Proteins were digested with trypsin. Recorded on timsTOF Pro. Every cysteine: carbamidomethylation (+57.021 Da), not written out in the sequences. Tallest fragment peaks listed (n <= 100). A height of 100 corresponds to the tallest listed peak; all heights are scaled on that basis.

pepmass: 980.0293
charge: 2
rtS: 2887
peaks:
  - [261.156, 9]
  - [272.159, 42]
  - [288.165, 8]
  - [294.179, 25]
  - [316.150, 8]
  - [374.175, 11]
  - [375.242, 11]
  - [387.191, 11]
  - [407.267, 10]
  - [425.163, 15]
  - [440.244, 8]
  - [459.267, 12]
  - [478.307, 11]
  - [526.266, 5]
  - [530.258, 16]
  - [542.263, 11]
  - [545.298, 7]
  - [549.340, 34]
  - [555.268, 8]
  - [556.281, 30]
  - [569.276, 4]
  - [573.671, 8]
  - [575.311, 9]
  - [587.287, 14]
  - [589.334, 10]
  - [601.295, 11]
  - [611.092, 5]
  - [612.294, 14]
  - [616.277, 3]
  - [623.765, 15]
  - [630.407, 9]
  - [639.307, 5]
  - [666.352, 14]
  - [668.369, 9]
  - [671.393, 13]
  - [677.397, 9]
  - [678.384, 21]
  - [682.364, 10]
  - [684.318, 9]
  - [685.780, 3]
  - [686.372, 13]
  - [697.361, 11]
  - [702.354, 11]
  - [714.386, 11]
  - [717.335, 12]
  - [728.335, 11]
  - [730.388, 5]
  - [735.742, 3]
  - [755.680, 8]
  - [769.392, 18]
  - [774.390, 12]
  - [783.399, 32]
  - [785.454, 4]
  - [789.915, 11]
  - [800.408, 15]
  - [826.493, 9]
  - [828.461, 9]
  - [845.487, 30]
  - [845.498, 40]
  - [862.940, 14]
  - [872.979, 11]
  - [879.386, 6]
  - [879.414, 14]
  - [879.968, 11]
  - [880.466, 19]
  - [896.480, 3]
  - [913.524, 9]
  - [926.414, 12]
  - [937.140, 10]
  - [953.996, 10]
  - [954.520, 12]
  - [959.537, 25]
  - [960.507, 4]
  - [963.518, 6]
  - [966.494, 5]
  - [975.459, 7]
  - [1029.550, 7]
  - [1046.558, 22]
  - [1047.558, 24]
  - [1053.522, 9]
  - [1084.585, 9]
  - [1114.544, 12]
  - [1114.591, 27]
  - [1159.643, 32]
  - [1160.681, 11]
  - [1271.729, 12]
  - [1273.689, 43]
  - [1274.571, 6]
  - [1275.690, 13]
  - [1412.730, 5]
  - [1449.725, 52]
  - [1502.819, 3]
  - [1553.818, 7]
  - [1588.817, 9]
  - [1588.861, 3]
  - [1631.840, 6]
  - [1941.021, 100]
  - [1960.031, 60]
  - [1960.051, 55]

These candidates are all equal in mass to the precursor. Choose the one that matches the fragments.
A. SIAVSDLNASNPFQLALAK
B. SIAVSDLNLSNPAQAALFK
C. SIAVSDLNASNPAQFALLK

B, SIAVSDLNLSNPAQAALFK.

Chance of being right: 99%
What each peak is: b3 (272.159) | y2 (294.179) | int. SDL (316.150) | y3 (407.267) | b5-H2O (440.244) | y4 (478.307) | y5 (549.340) | b6-H2O (555.268) | b7-H2O (668.369) | y6 (677.397) | b7 (686.372) | b8-NH3 (783.399) | b8 (800.408) | y8-NH3 (828.461) | y8 (845.487) | y17^2 (879.968) | y17^2+i (880.466) | b9-NH3 (896.480) | y9 (959.537) | y10-NH3 (1029.550) | y10 (1046.558) | y10+i (1047.558) | b11 (1114.591) | y11 (1159.643) | y12 (1273.689) | y15 (1588.817)